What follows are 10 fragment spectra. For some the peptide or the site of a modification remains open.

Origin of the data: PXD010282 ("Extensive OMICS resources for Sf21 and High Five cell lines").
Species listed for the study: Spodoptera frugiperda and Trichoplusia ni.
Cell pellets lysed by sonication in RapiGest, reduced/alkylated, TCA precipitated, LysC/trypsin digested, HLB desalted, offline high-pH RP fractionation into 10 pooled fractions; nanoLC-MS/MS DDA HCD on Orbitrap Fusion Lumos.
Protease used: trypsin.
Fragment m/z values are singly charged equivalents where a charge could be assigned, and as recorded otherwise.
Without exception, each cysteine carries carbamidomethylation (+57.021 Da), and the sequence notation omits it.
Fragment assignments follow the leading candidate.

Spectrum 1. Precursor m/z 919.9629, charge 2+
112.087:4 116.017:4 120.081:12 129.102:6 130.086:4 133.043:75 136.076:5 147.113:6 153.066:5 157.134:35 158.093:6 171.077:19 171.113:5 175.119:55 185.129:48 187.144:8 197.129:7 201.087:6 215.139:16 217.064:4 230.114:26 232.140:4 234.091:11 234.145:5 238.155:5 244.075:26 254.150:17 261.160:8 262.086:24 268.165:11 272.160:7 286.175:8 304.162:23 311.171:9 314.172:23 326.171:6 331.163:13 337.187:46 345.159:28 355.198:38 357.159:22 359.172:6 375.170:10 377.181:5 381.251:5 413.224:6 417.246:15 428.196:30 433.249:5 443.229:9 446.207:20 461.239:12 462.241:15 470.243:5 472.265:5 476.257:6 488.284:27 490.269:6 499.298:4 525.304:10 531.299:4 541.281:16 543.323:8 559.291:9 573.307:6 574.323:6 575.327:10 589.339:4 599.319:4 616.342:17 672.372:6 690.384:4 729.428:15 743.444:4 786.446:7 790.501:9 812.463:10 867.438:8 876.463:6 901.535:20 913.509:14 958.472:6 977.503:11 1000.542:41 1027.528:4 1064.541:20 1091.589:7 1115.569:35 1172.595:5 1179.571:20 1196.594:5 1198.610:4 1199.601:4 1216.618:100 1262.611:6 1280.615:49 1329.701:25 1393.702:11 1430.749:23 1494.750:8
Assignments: 175.12 (y1 +R), 304.16 (y2 +E), 417.25 (y3 +I), 488.28 (y4 +A), 616.34 (y5 +Q), 729.43 (y6 +L), 876.46 (y7 +M[+15.9949]), 977.50 (y8 +T), 1064.54 (y9 +S), 1179.57 (y10 +D), 1280.62 (y11 +T), 1393.70 (y12 +I), 1494.75 (y13 +T), 185.13 (b2 +AL), 345.16 (b3 +C), 446.21 (b4 +T), 559.29 (b5 +I), 158.09 (y1-17), 599.32 (y5-17), 812.46 (y7-64), 913.51 (y8-64), 1000.54 (y9-64), 1115.57 (y10-64), 1216.62 (y11-64), 1262.61 (y11-18), 1329.70 (y12-64), 1430.75 (y13-64), 428.20 (b4-18), 541.28 (b5-18), 157.13 (a2), 531.30 (a5), 314.17 (int. AIE), 357.16 (int. LCT-18), 375.17 (int. LCT), 112.09 (immonium R-17), 133.04 (immonium C(cam))
Assignment: ALCTITDSTM[+15.9949]LQAIER
Probability: 90%
Precursor error: +10.8 ppm
Cleavages seen: 14 of 15

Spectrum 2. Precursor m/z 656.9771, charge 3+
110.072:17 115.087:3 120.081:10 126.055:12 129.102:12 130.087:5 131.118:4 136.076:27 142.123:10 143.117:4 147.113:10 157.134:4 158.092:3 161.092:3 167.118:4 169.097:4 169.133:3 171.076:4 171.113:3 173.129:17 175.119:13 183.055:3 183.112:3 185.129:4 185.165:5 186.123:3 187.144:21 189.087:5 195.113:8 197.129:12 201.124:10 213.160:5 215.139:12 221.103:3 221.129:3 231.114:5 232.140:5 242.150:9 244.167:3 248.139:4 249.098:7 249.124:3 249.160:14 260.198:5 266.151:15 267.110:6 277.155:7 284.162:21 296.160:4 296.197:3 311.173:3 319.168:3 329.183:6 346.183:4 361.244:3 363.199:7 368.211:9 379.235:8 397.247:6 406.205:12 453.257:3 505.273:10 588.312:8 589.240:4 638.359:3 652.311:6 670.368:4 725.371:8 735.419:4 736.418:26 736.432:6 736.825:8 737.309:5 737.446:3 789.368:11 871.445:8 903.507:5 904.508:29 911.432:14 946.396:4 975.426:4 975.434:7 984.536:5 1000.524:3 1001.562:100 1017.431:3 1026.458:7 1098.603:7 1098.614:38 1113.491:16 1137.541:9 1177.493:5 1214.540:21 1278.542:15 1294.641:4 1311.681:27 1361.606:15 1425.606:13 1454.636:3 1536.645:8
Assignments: 175.12 (y1 +R), 232.14 (y2 +G), 406.21 (y4 +SS), 505.27 (y5 +V), 652.31 (y6 +M[+15.9949]), 789.37 (y7 +H), 975.43 (y9 +GE), 1177.49 (y11 +SD), 1278.54 (y12 +T), 1425.61 (y13 +F), 215.14 (b2 +IT), 158.09 (y1-17), 588.31 (y6-64), 725.37 (y7-64), 911.43 (y9-64), 1026.46 (y10-64), 1113.49 (y11-64), 1214.54 (y12-64), 1361.61 (y13-64), 1536.65 (y14-17), 197.13 (b2-18), 284.16 (b3-18), 397.25 (b4-18), 187.14 (a2), 311.17 (int. SLQ-18), 329.18 (int. SLQ), 110.07 (immonium H), 120.08 (immonium F)
Assignment: ITSLQFTSDGEHM[+15.9949]VSSGR via the M+1 peak
Probability: 99%
Cleavages seen: 11 of 17

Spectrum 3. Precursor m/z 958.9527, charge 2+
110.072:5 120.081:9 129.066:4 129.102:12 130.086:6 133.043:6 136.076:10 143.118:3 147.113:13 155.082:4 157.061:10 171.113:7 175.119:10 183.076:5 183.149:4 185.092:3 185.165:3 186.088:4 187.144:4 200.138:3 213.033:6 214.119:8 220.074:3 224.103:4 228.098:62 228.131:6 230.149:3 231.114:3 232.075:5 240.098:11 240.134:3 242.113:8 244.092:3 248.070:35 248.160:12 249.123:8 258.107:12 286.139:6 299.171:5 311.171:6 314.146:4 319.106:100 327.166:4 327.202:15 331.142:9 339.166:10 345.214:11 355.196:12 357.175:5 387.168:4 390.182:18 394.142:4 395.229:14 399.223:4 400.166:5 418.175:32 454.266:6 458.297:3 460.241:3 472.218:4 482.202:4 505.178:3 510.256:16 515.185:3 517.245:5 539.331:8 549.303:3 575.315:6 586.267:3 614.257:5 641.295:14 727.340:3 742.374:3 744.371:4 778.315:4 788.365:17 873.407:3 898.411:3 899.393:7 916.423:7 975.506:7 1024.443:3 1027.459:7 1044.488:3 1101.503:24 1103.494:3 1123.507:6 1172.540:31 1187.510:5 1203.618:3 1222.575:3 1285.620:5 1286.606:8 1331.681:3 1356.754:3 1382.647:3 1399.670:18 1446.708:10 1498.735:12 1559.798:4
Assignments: 147.11 (y1 +K), 248.16 (y2 +T), 395.23 (y3 +F), 510.26 (y4 +D), 641.30 (y5 +M), 788.37 (y6 +F), 916.42 (y7 +Q), 1044.49 (y8 +Q), 1101.50 (y9 +G), 1172.54 (y10 +A), 1285.62 (y11 +L), 1399.67 (y12 +N), 1498.74 (y13 +V), 248.07 (b2 +SC), 319.11 (b3 +A), 418.18 (b4 +V), 517.25 (b5 +V), 744.37 (b7 +NL), 129.10 (y1-18), 130.09 (y1-17), 230.15 (y2-18), 898.41 (y7-18), 899.39 (y7-17), 1027.46 (y8-17), 1382.65 (y12-17), 400.17 (b4-18), 614.26 (b6-17), 727.34 (b7-17), 220.07 (a2), 390.18 (a4), 129.07 (int. AG), 143.12 (int. AV-28), 171.11 (int. AV), 186.09 (int. GQ), 214.12 (int. VN), 231.11 (int. FT-18), 232.08 (int. CA), 249.12 (int. FT), 299.17 (int. NLA), 314.15 (int. GQQ), 327.20 (int. VNL), 331.14 (int. CAV), 394.14 (int. FMD), 120.08 (immonium F), 133.04 (immonium C(cam))
Assignment: SCAVVNLAGQQFMDFTK via the M+1 peak
Probability: 99%
Cleavages seen: 15 of 16

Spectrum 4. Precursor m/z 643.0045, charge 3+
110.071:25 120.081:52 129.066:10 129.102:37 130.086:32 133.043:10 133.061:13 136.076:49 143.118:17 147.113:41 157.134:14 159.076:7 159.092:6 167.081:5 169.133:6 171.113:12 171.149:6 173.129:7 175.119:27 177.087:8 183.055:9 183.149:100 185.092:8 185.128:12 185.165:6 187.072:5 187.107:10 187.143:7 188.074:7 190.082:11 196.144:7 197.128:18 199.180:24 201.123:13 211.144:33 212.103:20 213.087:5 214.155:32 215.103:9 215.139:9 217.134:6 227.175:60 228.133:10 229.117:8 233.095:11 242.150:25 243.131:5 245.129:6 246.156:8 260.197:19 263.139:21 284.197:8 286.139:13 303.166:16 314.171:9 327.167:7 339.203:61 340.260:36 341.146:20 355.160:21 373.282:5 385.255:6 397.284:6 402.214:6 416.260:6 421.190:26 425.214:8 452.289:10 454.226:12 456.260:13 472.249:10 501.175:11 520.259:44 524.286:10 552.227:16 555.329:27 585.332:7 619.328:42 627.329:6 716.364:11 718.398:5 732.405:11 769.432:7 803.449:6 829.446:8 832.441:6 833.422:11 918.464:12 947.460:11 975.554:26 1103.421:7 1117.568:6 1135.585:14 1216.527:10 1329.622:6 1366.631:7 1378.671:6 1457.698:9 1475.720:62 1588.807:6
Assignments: 147.11 (y1 +K), 260.20 (y2 +L), 373.28 (y3 +I), 187.14 (y3^2+), 975.55 (y8), 1135.59 (y9 +C), 1378.67 (y11 +NE), 1475.72 (y12 +P), 1588.81 (y13 +I), 211.14 (b2 +PI), 339.20 (b3 +Q), 452.29 (b4 +I), 129.10 (y1-18), 130.09 (y1-17), 1117.57 (y9-18), 1457.70 (y12-18), 183.15 (a2), 341.15 (int. PNE), 454.23 (int. IPNE), 501.18 (int. PNEC), 716.36 (int. PFKDDI), 120.08 (immonium F), 133.04 (immonium C(cam))
Assignment: PIQIPNECPFKDDILK
Probability: 99%
Precursor error: -0.2 ppm
Cleavages seen: 9 of 15

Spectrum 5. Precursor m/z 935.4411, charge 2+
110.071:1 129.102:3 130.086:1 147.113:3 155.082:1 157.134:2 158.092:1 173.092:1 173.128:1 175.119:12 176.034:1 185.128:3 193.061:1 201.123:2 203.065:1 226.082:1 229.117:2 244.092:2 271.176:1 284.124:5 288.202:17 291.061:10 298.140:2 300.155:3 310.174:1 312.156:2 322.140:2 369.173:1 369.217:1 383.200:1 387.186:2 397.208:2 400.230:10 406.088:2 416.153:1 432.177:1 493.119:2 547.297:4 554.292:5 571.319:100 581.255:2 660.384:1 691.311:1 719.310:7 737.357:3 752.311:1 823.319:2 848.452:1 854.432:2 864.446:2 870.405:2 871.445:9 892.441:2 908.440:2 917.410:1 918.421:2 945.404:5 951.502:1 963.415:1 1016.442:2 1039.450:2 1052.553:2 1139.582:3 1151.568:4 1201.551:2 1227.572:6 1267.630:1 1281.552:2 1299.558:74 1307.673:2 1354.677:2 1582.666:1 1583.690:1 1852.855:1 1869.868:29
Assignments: 175.12 (y1 +R), 288.20 (y2 +I), 571.32 (y5 +PGE), 854.43 (y8 +PAD), 1151.57 (y11 +PEA), 1307.67 (y12 +R), 719.31 (b5), 945.40 (b7 +PE), 1016.44 (b8 +A), 1299.56 (b11 +PAD), 1582.67 (b14 +PGE), 158.09 (y1-17), 271.18 (y2-17), 554.29 (y5-17), 908.44 (y9-17), 416.15 (b3-18), 1281.55 (b11-18), 691.31 (a5), 917.41 (a7), 1869.87 (precursor), 155.08 (int. PG), 284.12 (int. PAD), 298.14 (int. PEA), 300.16 (int. GEI), 369.17 (int. EAPA), 383.20 (int. ERP), 397.21 (int. PGEI), 581.26 (int. PEAPAD)
Assignment: SQW[+31.9898]ERPEAPADPGEIR
Probability: 35%

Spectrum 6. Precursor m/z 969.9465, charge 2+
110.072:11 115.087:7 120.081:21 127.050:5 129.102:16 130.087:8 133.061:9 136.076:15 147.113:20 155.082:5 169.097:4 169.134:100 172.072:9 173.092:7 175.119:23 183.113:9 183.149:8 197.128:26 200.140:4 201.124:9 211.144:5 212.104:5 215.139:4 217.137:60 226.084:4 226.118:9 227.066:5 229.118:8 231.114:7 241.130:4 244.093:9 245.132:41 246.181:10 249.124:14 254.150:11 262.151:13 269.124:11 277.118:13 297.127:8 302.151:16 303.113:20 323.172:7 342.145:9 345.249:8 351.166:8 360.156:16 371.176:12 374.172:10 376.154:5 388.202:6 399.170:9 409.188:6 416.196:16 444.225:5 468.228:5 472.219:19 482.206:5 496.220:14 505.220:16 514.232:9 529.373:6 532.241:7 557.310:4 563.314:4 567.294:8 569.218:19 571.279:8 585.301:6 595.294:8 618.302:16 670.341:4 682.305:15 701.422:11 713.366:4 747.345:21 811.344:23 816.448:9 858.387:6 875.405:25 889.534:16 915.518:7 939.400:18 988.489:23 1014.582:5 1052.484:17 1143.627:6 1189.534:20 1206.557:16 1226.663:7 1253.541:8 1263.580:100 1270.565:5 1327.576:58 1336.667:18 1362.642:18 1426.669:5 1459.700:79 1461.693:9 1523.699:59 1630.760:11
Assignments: 175.12 (y1 +R), 262.15 (y2 +S), 409.19 (y3 +M[+15.9949]), 569.22 (y4 +C), 682.31 (y5 +L), 811.34 (y6 +E), 939.40 (y7 +Q), 1052.48 (y8 +L), 1270.57 (y9 +W[+31.9898]), 1327.58 (y10 +G), 1523.70 (y12 +PV), 245.13 (b2 +LM), 302.15 (b3 +G), 416.20 (b4 +N), 505.22 (y4-64), 618.30 (y5-64), 747.35 (y6-64), 875.41 (y7-64), 988.49 (y8-64), 1206.56 (y9-64), 1253.54 (y9-17), 1263.58 (y10-64), 1362.64 (y11-64), 1459.70 (y12-64), 1630.76 (y14-64), 399.17 (b4-17), 496.22 (b5-17), 595.29 (b6-17), 217.14 (a2), 388.20 (a4), 254.15 (int. PVG), 269.12 (int. GNP), 303.11 (int. MGN), 472.22 (int. PVGW[+31.9898]), 585.30 (int. PVGW[+31.9898]L), 713.37 (int. PVGW[+31.9898]LQ)
Assignment: LMGNPVGW[+31.9898]LQELCM[+15.9949]SR
Probability: 90%
Precursor error: -0.7 ppm
Cleavages seen: 13 of 15

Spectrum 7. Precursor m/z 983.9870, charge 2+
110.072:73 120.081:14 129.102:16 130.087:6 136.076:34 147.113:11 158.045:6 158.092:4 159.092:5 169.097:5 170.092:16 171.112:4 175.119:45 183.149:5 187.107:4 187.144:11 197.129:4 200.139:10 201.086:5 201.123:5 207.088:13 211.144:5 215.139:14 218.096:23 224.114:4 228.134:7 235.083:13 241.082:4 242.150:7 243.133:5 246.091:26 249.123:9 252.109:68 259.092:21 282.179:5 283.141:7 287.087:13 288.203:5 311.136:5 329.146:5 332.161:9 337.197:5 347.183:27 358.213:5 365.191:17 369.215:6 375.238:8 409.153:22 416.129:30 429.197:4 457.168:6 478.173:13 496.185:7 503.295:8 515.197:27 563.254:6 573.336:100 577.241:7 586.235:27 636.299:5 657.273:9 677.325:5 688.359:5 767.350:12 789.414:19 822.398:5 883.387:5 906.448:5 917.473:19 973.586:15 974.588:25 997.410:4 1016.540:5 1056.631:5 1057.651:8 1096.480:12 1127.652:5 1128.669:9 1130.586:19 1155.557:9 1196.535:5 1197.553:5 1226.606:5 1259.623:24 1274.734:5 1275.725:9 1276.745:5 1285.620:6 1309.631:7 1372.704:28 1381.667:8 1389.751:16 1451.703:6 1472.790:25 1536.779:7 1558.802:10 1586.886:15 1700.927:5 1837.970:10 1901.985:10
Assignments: 175.12 (y1 +R), 288.20 (y2 +L), 375.24 (y3 +S), 573.34 (y5 +PT), 688.36 (y6 +D), 789.41 (y7 +T), 917.47 (y8 +Q), 1016.54 (y9 +V), 1130.59 (y10 +N), 1259.62 (y11 +E), 1372.70 (y12 +L), 1558.80 (y14 +SV), 246.09 (b2 +NM), 409.15 (b3 +Y), 496.19 (b4 +S), 158.09 (y1-17), 358.21 (y3-17), 478.17 (b4-18), 577.24 (b5-18), 218.10 (a2), 136.08 (immonium Y)
Assignment: NMYSVLENVQTDPTSLR
Probability: 90%
Precursor error: +6.5 ppm
Cleavages seen: 14 of 16

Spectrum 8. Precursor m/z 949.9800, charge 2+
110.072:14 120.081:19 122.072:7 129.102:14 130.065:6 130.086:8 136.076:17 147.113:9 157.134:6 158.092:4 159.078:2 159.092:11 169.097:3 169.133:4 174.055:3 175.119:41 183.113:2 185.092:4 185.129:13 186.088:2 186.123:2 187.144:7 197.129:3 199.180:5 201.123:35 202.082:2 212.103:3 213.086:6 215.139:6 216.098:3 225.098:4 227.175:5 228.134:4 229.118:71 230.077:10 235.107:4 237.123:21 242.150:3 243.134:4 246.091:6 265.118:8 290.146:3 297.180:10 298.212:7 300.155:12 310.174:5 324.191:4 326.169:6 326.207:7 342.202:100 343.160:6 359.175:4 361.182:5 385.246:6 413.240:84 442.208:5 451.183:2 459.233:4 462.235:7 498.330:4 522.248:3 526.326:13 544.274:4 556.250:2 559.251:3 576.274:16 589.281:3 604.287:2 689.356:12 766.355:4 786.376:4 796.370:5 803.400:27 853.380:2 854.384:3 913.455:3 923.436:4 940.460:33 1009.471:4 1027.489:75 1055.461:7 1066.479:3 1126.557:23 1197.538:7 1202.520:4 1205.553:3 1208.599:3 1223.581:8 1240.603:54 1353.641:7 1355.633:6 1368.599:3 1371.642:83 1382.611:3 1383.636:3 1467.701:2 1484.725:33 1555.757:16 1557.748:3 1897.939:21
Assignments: 175.12 (y1 +R), 290.15 (y2 +D), 361.18 (y3 +A), 462.24 (y4 +T), 576.27 (y5 +N), 689.36 (y6 +I), 803.40 (y7 +N), 940.46 (y8 +H), 1027.49 (y9 +S), 1126.56 (y10 +V), 1240.60 (y11 +N), 1371.64 (y12 +M), 1484.73 (y13 +I), 1555.76 (y14 +A), 229.12 (b2 +DL), 342.20 (b3 +L), 413.24 (b4 +A), 526.33 (b5 +I), 1208.60 (b11), 158.09 (y1-17), 559.25 (y5-17), 786.38 (y7-17), 923.44 (y8-17), 1223.58 (y11-17), 1353.64 (y12-18), 1467.70 (y13-17), 324.19 (b3-18), 201.12 (a2), 385.25 (a4), 498.33 (a5), 157.13 (int. LA-28), 185.13 (int. LA), 199.18 (int. LL-28), 216.10 (int. NT), 225.10 (int. SH), 227.18 (int. LL), 228.13 (int. NI), 246.09 (int. MN), 298.21 (int. LLA), 359.18 (int. IMN), 110.07 (immonium H)
Assignment: DLLAIMNVSHNINTADR via the M+2 peak
Probability: 90%
Cleavages seen: 15 of 16

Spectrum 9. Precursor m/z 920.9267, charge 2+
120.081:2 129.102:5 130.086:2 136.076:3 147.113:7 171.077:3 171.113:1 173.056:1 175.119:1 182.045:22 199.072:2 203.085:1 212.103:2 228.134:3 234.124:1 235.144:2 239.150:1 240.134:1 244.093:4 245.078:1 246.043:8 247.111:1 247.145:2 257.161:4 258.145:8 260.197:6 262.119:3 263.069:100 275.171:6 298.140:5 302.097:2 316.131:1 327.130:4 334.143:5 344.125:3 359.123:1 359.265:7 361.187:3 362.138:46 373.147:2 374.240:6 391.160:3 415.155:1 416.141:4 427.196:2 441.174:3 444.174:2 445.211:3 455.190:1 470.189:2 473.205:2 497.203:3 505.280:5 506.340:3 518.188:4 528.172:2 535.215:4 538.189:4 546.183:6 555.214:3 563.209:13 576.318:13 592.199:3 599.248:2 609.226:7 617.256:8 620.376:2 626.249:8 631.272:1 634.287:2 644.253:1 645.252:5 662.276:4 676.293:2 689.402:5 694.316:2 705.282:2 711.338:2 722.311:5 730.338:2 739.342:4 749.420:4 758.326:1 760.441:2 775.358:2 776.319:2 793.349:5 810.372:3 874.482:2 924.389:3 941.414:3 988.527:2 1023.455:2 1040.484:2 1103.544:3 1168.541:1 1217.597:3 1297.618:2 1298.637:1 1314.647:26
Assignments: 147.11 (y1 +K), 275.17 (y2 +Q), 374.24 (y3 +V), 505.28 (y4 +M), 576.32 (y5 +A), 689.40 (y6 +I), 760.44 (y7 +A), 874.48 (y8 +N), 988.53 (y9 +N), 1103.54 (y10 +D), 1217.60 (y11 +N), 1314.65 (y12 +P), 263.07 (b2 +DM[+15.9949]), 362.14 (b3 +V), 129.10 (y1-18), 130.09 (y1-17), 257.16 (y2-18), 258.15 (y2-17), 1297.62 (y12-17), 199.07 (b2-64), 298.14 (b3-64), 344.13 (b3-18), 334.14 (a3), 203.09 (int. AM), 212.10 (int. PN), 228.13 (int. VQ), 247.11 (int. M[+15.9949]V), 327.13 (int. PND), 415.16 (int. DNNA), 441.17 (int. PNDN), 555.21 (int. PNDNN), 626.25 (int. PNDNNA), 136.08 (immonium Y)
Assignment: DM[+15.9949]VYPNDNNAIAMVQK via the M+2 peak
Probability: 99%
Cleavages seen: 14 of 15

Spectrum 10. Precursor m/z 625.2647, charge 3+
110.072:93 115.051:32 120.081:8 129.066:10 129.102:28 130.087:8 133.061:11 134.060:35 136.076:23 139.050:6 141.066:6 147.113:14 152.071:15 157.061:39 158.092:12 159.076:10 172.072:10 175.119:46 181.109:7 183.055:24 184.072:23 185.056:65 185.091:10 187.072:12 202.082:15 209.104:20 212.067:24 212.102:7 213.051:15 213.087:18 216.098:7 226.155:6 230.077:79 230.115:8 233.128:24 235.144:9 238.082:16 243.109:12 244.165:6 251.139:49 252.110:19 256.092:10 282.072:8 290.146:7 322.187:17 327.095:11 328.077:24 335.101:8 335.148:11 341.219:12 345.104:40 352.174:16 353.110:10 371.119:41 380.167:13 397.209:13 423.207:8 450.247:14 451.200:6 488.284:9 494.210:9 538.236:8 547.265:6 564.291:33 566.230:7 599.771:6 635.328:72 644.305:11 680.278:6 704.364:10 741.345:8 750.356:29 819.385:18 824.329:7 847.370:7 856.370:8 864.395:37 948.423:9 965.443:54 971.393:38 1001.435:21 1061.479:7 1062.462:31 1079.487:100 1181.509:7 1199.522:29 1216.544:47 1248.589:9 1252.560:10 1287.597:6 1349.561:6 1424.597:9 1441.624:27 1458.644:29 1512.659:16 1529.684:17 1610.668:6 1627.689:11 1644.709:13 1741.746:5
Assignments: 175.12 (y1 +R), 322.19 (y2 +F), 450.25 (y3 +Q), 564.29 (y4 +N), 635.33 (y5 +A), 750.36 (y6 +D), 864.40 (y7 +N), 965.44 (y8 +T), 1079.49 (y9 +N), 1216.54 (y10 +H), 1287.60 (y11 +A), 1458.64 (y13 +GN), 1529.68 (y14 +A), 1644.71 (y15 +D), 230.08 (b2 +NN[+0.9840]), 345.10 (b3 +D), 158.09 (y1-17), 547.27 (y4-17), 847.37 (y7-17), 948.42 (y8-17), 1061.48 (y9-18), 1062.46 (y9-17), 1199.52 (y10-17), 599.77 (y10-18^2+), 1441.62 (y13-17), 1512.66 (y14-17), 1627.69 (y15-17), 1741.75 (y16-18), 212.07 (b2-18), 213.05 (b2-17), 327.10 (b3-18), 328.08 (b3-17), 202.08 (a2), 129.07 (int. AG), 159.08 (int. DA-28), 172.07 (int. GN), 181.11 (int. AH-28), 187.07 (int. DA), 209.10 (int. AH), 216.10 (int. NT), 243.11 (int. NQ), 252.11 (int. HN), 380.17 (int. GNAH), 110.07 (immonium H), 120.08 (immonium F)
Assignment: NN[+0.9840]DAGNAHNTNDANQFR
Probability: 70%
Runners-up: N[+0.9840]NDAGNAHNTNDANQFR 20%